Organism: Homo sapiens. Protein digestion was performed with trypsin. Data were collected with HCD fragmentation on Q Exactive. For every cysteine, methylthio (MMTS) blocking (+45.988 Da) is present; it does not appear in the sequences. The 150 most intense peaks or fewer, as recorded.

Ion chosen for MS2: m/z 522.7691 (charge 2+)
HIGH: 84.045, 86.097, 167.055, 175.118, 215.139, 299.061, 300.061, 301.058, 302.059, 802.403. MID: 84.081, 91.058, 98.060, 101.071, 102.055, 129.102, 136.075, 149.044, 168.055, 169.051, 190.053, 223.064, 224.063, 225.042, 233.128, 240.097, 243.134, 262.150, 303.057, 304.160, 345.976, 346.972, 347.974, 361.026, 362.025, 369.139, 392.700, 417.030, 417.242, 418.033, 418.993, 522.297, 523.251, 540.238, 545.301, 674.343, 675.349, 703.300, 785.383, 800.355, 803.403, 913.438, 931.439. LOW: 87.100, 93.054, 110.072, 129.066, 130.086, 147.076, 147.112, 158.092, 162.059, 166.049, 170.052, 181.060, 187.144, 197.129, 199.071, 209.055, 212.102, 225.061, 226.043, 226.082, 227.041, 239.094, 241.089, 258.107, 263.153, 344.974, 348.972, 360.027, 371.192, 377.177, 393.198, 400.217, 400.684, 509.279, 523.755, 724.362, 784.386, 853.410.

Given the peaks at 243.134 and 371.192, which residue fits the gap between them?
The residue mass of glutamine (Q) is 128.059, which matches the gap of 128.058.

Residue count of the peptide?
The peptide is 8 residues long.

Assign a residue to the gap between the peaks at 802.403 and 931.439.
Measured gap 129.036 versus residue mass 129.043: a match to glutamate (E).

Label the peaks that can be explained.
* 84.045 = immonium E-H2O
* 86.097 = immonium L/I
* 87.100 = immonium L/I isotope
* 101.071 = immonium Q
* 102.055 = immonium E
* 158.092 = y1-NH3
* 175.118 = y1
* 215.139 = a2
* 243.134 = b2
* 304.160 = y2
* 371.192 = b3
* 392.700 = y6-H2O++
* 393.198 = y6-H2O++ isotope
* 400.217 = y3-NH3
* 417.242 = y3
* 545.301 = y4
* 674.343 = y5
* 675.349 = y5 isotope
* 784.386 = y6-H2O
* 785.383 = y6-NH3
* 802.403 = y6
* 803.403 = y6 isotope
* 913.438 = y7-H2O
* 931.439 = y7

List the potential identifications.
#1 LEQEQLER: very high, 99%

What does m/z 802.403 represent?
The signal at m/z 802.403 is annotated y6: the last 6 residues (QEQLER), charge 1+.